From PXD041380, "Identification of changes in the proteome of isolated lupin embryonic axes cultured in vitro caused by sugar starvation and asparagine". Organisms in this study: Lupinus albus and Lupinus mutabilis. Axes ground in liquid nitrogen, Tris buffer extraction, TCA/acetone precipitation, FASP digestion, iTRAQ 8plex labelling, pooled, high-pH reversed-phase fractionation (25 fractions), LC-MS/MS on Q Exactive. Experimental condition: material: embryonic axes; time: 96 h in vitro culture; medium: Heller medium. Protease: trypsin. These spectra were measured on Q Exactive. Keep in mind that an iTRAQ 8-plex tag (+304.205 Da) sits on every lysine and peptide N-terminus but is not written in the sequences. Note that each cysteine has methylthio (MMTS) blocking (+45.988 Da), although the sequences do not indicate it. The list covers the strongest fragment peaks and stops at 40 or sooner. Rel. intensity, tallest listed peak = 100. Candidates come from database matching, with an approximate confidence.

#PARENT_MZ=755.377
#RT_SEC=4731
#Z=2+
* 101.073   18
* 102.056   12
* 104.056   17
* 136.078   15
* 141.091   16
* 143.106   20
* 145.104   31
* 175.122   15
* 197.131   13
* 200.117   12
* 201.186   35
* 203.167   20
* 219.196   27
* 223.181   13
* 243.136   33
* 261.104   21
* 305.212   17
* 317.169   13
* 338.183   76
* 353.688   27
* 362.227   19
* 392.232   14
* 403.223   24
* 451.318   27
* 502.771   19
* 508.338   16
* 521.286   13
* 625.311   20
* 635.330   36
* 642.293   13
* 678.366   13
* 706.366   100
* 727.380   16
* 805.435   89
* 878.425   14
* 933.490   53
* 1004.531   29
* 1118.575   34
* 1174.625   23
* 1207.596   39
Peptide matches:
1. SENAVQANMEL: very strong, 99%
Modified residues: only the fixed ones | Molecular formula: C55[13C]7H104N17[15N]O23S | Backbone bonds with an ion: 7 of 10 | Peptide ends: one end was not made by the enzyme | Residues the ladder does not order: S1-E2, M9-L11
Peak annotations:
521.286,b2
635.330,b3
706.366,b4
805.435,b5
933.490,b6
1004.531,b7
1118.575,b8
243.136,y2-H2O
102.056,immonium E
305.212,cleaved tag